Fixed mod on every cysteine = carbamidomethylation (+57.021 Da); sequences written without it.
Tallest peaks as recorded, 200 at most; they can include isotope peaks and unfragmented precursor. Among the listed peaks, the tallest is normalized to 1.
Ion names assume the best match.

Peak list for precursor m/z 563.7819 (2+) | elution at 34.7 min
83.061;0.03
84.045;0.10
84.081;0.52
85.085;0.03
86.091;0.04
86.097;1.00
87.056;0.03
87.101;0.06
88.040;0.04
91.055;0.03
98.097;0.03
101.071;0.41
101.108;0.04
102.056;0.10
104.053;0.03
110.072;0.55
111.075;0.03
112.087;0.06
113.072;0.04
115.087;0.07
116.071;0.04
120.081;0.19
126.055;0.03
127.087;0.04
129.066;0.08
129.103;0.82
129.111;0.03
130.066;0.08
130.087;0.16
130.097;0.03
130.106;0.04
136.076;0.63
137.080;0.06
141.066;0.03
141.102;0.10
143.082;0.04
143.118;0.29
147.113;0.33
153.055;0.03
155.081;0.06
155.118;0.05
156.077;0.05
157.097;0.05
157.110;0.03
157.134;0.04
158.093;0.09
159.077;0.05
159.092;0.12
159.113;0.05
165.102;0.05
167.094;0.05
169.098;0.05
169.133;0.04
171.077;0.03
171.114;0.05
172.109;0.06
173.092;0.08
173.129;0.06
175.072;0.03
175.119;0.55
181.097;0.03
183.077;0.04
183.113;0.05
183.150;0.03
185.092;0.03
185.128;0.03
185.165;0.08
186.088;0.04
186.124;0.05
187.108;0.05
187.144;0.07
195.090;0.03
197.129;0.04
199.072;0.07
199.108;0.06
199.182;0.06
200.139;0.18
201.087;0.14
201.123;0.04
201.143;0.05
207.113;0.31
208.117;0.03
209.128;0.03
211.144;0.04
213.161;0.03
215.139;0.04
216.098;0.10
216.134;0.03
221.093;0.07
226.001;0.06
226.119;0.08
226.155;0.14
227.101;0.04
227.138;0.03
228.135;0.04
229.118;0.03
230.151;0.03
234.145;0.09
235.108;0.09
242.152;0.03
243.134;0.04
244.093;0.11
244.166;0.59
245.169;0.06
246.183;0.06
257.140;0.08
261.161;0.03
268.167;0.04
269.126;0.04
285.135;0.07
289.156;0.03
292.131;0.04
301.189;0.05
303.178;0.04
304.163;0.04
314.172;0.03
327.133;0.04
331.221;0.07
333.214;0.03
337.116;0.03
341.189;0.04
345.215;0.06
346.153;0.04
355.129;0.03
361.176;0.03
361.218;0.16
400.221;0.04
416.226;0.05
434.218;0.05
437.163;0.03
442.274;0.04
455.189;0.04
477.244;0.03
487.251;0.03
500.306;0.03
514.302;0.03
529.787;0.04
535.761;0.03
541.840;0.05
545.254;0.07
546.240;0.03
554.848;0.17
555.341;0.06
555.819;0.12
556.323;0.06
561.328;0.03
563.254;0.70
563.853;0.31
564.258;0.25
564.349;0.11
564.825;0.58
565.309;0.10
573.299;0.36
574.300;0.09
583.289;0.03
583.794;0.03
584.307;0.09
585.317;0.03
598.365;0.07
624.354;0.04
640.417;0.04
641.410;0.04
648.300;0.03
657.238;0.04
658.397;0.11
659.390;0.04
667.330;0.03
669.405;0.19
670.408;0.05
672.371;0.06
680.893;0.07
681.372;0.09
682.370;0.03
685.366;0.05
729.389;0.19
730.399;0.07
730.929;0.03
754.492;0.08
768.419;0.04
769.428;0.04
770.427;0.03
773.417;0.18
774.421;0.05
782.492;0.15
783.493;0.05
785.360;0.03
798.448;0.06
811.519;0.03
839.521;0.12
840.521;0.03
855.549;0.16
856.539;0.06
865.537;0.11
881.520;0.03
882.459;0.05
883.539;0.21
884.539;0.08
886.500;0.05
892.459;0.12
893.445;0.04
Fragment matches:
ion	m/z
y1 +R	175.119
y3 +SV	361.218
y5 +PD	573.299
y6 +V	672.371
y7 +G	729.389
y8 +Y	892.459
b2 +AY	235.108
b4 +YG	455.189
y1-H2O	157.110
y1-NH3	158.093
a2	207.113
immonium D	88.040
immonium R-NH3	112.087
immonium Y	136.076
immonium Y iso1	137.080
a2 iso1	208.117
y5 iso1	574.300
y7 iso1	730.399
Rank 1: AYYGVPDSVR (99%)
Molecular formula: C51H75N13O16; Calculated mass: 1125.5455 Da; Share of listed intensity explained: 15%; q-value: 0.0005; From protein: 5'-3' exonuclease (OGH68_06780, A0ABY6II49); Position in protein: 12-21; Species: Streptomyces peucetius; Measured neutral mass: 1125.549 Da; Residues the ladder does not order: A1-Y2, P6-D7, S8-V9
Likely co-fragmented peptide: SRALGIALTPK (2+), giving y1 147.113, y2 244.166, y3 345.215, b6 598.365, b7 669.405, b8 782.492, b9 883.539

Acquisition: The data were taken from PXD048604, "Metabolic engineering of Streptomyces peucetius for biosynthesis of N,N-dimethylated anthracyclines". The sample was prepared from Streptomyces peucetius subsp. caesius. Proteolysis: trypsin. The instrument was Q Exactive HF, and the fragmentation method was HCD.